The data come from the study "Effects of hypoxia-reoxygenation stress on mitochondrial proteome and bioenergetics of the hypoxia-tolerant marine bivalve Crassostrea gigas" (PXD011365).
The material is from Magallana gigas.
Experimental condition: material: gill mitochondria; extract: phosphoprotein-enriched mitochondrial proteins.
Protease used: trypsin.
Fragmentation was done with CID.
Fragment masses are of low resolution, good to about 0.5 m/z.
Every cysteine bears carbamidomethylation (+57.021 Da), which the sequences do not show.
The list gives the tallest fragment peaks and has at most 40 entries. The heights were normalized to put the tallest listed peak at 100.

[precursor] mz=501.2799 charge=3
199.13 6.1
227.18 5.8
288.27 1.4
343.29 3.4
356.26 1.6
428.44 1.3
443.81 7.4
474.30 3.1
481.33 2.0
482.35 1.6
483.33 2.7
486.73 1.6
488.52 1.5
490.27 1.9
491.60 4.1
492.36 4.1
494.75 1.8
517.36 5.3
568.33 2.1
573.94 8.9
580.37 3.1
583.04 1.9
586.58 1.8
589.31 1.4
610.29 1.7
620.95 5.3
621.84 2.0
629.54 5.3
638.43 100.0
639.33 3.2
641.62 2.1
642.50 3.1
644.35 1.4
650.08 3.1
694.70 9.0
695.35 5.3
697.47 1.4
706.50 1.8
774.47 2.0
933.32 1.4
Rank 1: LLEIFNKGEDPVK
Confidence: 99%
Formula: C69H112N16O21
Calculated mass: 1500.8188 Da
Precursor mass error: -0.6 ppm
Explained intensity: 67%
Backbone bonds with an ion: 7 of 12
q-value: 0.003
Precursor neutral mass: 1500.818 Da
Fragment matches:
- y3, 343.29
- y6, 644.35
- y8(2+), 443.81
- y9(2+), 517.36
- y10(2+), 573.94
- y11(2+), 638.43
- y12(2+), 694.70
- b2, 227.18
- b10(2+), 580.37
- a2, 199.13